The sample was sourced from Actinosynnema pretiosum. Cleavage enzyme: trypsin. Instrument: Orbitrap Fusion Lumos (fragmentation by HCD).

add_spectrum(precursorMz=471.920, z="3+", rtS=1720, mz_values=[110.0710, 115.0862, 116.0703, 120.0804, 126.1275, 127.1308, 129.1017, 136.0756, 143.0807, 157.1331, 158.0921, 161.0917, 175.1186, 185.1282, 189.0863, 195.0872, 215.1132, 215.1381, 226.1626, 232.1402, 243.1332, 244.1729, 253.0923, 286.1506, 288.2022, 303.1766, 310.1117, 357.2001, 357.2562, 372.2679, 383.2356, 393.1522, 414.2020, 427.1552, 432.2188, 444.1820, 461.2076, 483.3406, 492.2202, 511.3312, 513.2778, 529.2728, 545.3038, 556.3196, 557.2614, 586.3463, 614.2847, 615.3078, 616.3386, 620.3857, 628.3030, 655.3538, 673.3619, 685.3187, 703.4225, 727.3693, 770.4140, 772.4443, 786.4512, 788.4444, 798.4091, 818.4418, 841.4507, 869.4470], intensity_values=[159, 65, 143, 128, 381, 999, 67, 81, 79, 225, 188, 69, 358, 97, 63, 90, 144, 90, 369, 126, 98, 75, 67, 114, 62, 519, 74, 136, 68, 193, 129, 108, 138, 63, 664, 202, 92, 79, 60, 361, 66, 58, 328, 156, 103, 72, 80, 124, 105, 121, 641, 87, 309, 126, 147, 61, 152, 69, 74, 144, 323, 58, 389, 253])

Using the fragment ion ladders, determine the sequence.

Precursor record: m/z 471.920 | charge 3+ | neutral mass 1412.738 Da.

In the y series, reading runs from the C-terminus and begins at water plus a proton (19.018):
y1 175.1186: +156.1008 = R
y2 232.1402: +57.0216 = G
y3 303.1766: +71.0364 = A
y4 432.2188: +129.0422 = E
y5 545.3038: +113.0850 = L/I
y6 616.3386: +71.0348 = A
y7 673.3619: +57.0233 = G
y8 786.4512: +113.0893 = L/I
Interval from the last y ion to the full peptide (MH+): 627.29 = an open gap

b ions, from the N-terminus, starting at a proton (1.007):
b2 185.1282: +184.1209 = possibly A + L/I
b(n) 513.2778: +328.1496 = an open gap
b(n) 628.3030: +115.0252 = D
b(n) 798.4091: +170.1061 = possibly A + V, or G + L/I
b(n) 869.4470: +71.0379 = A

From these steps alone: <184.1209><328.1496>DLGALEAGR. L is written for L/I.

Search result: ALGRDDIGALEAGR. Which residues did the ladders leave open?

184.1209: AL, 184.121 by calculation
328.1496: GRD, 328.150 by calculation
The whole peptide comes to 1412.737 Da, against 1412.738 measured.

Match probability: 0.99
Assigned peaks:
y1	175.1186
y2	232.1402
y3	303.1766
y4	432.2188
y5	545.3038
y6	616.3386
y7	673.3619
y8	786.4512
b2	185.1282
b5	513.2778
b6	628.3030
b8	798.4091
b9	869.4470
y1-NH3	158.0921
y2-NH3	215.1132
y3-NH3	286.1506
y7-H2O	655.3538
a2	157.1331
a8	770.4140
a9	841.4507
int. LE-CO	215.1381
int. LE	243.1332
int. GRDD	444.1820